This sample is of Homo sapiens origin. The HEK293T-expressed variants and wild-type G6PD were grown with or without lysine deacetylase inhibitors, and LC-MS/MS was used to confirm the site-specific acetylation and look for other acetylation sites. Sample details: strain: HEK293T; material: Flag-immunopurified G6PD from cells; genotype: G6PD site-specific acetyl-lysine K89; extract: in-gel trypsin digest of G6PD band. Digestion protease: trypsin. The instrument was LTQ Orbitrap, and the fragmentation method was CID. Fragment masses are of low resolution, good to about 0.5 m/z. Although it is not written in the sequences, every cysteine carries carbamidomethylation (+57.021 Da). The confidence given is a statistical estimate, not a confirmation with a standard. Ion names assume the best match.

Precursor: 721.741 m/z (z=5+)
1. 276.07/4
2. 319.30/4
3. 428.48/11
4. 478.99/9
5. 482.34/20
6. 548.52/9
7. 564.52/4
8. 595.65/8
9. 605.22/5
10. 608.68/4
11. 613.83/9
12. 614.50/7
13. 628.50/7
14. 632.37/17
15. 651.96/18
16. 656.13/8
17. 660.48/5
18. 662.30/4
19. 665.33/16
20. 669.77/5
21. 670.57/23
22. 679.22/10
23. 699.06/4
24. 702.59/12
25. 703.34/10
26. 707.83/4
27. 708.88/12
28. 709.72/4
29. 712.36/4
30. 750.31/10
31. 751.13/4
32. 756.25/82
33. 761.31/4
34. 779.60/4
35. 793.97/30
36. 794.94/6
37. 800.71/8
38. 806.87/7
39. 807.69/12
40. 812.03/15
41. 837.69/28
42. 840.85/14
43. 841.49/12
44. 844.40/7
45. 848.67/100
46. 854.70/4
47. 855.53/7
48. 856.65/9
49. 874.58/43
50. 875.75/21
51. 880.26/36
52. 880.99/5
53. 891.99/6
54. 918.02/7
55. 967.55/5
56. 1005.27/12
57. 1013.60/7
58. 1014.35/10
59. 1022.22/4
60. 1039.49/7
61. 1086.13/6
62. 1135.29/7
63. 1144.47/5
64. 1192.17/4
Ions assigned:
mz,ion
276.07,y2 +EK
761.31,y6
482.34,y8++ +SD
665.33,y18+++
756.25,y20+++ +CL
793.97,y21+++ +L
880.26,y23+++ +QM
967.55,b8
548.52,b9++ +Q
613.83,b10++ +M
670.57,b11++ +L
806.87,b13++ +CL
856.65,b14++ +V
891.99,b15++ +A
1022.22,b17++ +ME
1086.13,b18++ +K
750.31,b12++ or y20-H2O+++
Proposed peptide: DVM(ox)QNHLLQMLCLVAMEKPASTN(deam)SDDVRDEK
Confidence: low, 55%
Competing matches: DVM(ox)QNHLLQMLCLVAMEKPASTNSDDVRDEK picked at isotope +1 (very low, 15%); DVMQNHLLQM(ox)LCLVAMEKPASTN(deam)SDDVRDEK (very low, 10%); DVMQNH(ox)LLQMLCLVAMEKPASTN(deam)SDDVRDEK (very low, 5%)
From protein: Glucose-6-phosphate 1-dehydrogenase (G6PD, P11413)
Protein positions: 258-288
Protein's organism: Homo sapiens